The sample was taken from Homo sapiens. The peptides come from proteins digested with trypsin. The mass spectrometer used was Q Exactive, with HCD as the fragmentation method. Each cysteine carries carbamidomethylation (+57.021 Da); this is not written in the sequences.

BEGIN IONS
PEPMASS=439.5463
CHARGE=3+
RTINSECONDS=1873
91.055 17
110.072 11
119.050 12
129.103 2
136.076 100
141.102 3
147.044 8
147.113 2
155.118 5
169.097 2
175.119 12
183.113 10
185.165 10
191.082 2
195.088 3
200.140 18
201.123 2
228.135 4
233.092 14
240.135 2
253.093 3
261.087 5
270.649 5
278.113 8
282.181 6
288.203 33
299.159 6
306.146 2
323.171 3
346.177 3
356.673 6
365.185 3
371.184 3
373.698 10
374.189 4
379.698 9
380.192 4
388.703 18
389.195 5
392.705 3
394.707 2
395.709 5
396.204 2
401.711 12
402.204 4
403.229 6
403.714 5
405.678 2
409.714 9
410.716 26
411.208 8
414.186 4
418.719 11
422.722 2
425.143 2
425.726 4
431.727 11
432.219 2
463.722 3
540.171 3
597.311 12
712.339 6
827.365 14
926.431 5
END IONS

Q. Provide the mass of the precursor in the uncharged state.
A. The m/z less the proton mass (1.00728), all multiplied by 3, is 1315.617 Da.

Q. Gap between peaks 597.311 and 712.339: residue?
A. A gap of 115.028 fits aspartate (D), residue mass 115.027.

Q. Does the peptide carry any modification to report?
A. None.

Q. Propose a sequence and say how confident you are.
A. YNLVDDGHDLR
Match probability: 0.99

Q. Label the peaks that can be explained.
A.
175.119  y1 +R
288.203  y2 +L
403.229  y3 +D
270.649  y4^2 +H
597.311  y5 +G
299.159  y5^2
712.339  y6 +D
356.673  y6^2
827.365  y7 +D
414.186  y7^2
926.431  y8 +V
463.722  y8^2
278.113  b2 +YN
261.087  b2-17
195.088  internal GH
200.140  internal NL-28
228.135  internal NL
253.093  internal HD
425.143  internal DDGH
110.072  imm(H)
136.076  imm(Y)

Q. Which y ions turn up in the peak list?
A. y1, y2, y3, y4, y5, y6, y7 and y8.

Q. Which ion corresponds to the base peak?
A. The annotation at m/z 136.076 is imm(Y), which stands for the immonium ion of tyrosine.

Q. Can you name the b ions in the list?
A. b2.